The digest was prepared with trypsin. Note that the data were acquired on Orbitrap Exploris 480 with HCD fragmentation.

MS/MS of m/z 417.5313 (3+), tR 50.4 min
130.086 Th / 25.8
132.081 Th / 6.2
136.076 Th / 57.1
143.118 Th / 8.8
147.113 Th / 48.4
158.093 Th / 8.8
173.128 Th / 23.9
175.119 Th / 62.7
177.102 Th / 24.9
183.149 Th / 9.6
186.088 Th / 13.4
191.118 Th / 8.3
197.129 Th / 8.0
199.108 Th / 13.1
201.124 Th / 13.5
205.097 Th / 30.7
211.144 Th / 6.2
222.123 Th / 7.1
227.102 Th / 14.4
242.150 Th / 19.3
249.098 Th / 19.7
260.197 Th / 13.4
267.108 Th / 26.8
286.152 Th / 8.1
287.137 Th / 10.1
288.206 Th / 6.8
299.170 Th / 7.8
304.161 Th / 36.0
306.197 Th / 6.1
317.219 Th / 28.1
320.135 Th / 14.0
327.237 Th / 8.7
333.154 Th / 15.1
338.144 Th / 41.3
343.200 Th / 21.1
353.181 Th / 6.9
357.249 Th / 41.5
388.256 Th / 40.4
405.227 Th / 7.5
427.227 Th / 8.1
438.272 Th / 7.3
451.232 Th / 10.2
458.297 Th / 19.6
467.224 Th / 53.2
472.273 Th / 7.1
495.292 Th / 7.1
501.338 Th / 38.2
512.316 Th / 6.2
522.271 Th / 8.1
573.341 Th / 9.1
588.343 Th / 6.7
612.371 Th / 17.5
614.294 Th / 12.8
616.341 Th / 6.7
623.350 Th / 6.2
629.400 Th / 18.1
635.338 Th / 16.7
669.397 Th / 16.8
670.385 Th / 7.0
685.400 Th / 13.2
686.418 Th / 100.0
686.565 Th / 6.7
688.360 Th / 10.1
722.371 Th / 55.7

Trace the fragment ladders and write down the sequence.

Precursor (3+) at m/z 417.5313: neutral mass 1249.572 Da.

y ions: C-terminus first, starting mass water plus a proton (19.018):
y1 175.119: +156.101 = R
y2 304.161: +129.042 = E
y3 467.224: +163.063 = Y
y4 614.294: +147.070 = F
Step from the last y ion to MH+: 636.29 = a gap of unknown composition

b ions in order from the N-terminus, measured from a proton (1.007):
b2 267.108: +266.101 = a gap consistent with E + H
b3 338.144: +71.036 = A
b4 451.232: +113.088 = L/I
b5 522.271: +71.039 = A

The complement of y 614.294 lies 115.02 from b 522.271: D

Combined: {266.101}ALADFYER. These steps give only the mass of each gap. Any L could be I.

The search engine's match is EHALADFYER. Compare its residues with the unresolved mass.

- EH: calculated 266.102, observed 266.101
Calculated mass 1249.573 Da; observed 1249.572 Da.

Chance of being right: 99%
Peak assignments: imm. Y (136.076); y1-NH3 (158.093); y1 (175.119); b2-H2O (249.098); b2 (267.108); y2-H2O (286.152); y2-NH3 (287.137); y2 (304.161); b3-H2O (320.135); b3 (338.144); b4 (451.232); y3 (467.224); b5 (522.271); y4 (614.294)